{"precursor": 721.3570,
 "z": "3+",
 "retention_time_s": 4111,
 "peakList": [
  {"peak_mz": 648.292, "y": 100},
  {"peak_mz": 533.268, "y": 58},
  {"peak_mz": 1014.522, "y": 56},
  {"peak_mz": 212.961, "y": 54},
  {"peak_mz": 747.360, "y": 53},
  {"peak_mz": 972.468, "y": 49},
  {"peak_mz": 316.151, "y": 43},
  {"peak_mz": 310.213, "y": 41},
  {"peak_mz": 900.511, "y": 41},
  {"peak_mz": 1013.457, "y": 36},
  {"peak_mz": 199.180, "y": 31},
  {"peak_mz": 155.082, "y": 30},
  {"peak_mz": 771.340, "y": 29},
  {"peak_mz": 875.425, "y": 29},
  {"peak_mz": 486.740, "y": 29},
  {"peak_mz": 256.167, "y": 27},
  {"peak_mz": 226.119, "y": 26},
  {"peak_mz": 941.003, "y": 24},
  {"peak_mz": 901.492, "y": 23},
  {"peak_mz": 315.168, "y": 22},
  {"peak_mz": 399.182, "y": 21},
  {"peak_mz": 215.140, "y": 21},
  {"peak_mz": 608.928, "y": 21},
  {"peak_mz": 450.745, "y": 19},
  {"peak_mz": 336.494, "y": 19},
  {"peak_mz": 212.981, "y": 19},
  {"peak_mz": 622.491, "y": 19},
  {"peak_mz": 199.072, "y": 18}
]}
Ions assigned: 533.27 y5 | 648.29 y6 | 747.36 y7 | 875.43 y9 | 972.47 y10 | 486.74 y10^2 | 256.17 b3 | 226.12 int. PGA
Likeliest peptide: LAAFLSLEETDPGAVDSSPSR (confidence 0.90)
Modified residues: none
Calculated mass: 2161.0539 Da
Explained intensity: 39%
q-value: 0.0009
Source protein: ATP-binding cassette sub-family C member 6 (ABCC6, G5E626)
Species: Bos taurus

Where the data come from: The analysed material came from Bos taurus. Experimental condition: strain: German Holstein; material: kidney cortex and medulla; medium: total mixed ration, 15% crude protein. Enzyme: trypsin. Mass spectrometer used: Q Exactive HF.